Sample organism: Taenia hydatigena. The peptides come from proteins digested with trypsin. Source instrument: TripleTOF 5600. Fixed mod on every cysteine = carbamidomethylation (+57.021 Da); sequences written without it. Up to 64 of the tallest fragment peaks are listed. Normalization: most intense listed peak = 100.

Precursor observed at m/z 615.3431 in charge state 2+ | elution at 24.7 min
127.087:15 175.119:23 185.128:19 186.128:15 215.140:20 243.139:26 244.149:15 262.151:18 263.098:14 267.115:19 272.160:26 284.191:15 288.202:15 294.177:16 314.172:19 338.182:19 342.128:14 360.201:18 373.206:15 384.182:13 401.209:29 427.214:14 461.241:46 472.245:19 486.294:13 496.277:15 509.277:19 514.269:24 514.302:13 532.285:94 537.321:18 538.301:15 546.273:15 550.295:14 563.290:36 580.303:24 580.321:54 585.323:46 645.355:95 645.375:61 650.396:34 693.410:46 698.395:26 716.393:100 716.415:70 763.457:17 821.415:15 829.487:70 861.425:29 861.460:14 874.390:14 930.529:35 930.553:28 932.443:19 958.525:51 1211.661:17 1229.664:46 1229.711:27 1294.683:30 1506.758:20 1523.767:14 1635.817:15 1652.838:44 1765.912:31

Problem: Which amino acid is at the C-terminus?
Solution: It is arginine (R).

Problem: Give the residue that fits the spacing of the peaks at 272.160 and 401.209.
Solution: Observed 129.049, residue mass 129.043, matched to glutamate (E).

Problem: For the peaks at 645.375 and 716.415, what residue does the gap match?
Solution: Peak-to-peak difference 71.040; matches alanine (A), residue mass 71.037.

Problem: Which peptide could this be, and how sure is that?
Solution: SALELAIATANR
Chance of being right: 0.99

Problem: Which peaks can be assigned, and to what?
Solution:
y1 175.119
b3 272.160
internal ALE 314.172
y3 360.201
a4 373.206
b4 401.209
y4 461.241
b5-H2O 496.277
y5-H2O 514.269
y5 532.285
b6 585.323
y6 645.375
b7 698.395
y7 716.415
y8 829.487
y9 958.525

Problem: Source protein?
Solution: Phosphoglucomutase-2 (TASK_LOCUS7166, A0A0R3W9M4, Taenia asiatica), residues 287 to 298.

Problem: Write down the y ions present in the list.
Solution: y1, y3, y4, y5, y6, y7, y8 and y9.